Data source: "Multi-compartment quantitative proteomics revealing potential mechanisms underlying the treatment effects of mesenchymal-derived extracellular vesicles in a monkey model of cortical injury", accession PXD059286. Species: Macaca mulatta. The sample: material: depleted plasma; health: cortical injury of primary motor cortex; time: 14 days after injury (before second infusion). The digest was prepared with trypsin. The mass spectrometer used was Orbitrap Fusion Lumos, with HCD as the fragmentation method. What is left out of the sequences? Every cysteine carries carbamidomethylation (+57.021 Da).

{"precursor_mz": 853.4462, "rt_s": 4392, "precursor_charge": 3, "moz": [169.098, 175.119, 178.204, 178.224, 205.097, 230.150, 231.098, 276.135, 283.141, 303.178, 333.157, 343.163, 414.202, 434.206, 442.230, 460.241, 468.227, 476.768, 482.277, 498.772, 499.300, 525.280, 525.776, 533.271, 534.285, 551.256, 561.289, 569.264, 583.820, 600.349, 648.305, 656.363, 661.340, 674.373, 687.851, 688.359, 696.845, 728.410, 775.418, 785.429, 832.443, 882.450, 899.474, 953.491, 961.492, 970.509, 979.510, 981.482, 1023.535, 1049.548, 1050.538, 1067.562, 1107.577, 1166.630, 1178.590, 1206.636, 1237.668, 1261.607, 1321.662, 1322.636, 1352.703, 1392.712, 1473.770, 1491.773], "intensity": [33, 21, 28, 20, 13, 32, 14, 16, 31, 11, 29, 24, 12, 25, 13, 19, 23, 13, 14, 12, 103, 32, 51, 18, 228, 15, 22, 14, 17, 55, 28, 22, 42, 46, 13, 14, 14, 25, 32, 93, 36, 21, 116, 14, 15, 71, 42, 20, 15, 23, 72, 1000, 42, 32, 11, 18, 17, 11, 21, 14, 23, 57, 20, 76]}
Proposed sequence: TKTETITGFQVDAVPANGQTPVQR (99%)
Mods: none | Formula: C110H180N32O38 | Theoretical neutral mass: 2557.3136 Da | Intensity explained: 91% | Backbone bonds with an ion: 20 of 23 | Protein's organism: Macaca mulatta | Precursor neutral mass: 2557.317 Da
Peak labels: y1 at 175.12; y2 at 303.18; y4 at 499.30; y5 at 600.35; y6 at 728.41; y7 at 785.43; y8 at 899.47; y9 at 970.51; y10 at 1067.56; y10++ at 534.29; y11 at 1166.63; y11++ at 583.82; y12 at 1237.67; y13 at 1352.70; b2 at 230.15; b4 at 460.24; b5 at 561.29; b6 at 674.37; b7 at 775.42; b8 at 832.44; b9 at 979.51; b10 at 1107.58; b11 at 1206.64; b12 at 1321.66; b12++ at 661.34; b13 at 1392.71; b14 at 1491.77; y4-NH3 at 482.28; y8-NH3 at 882.45; y9-NH3 at 953.49; y10-H2O at 1049.55; y10-NH3 at 1050.54; y10-H2O++ at 525.28; y10-NH3++ at 525.78; b4-H2O at 442.23; b6-H2O at 656.36; b13-H2O++ at 687.85; b14-H2O at 1473.77; internal PA at 169.10; internal GF at 205.10; internal TE at 231.10; internal FQ at 276.14; internal PAN at 283.14; internal GFQ at 333.16; internal QVD at 343.16; internal QVDA at 414.20; internal TGFQ at 434.21; b13-H2O++ M+1 at 688.36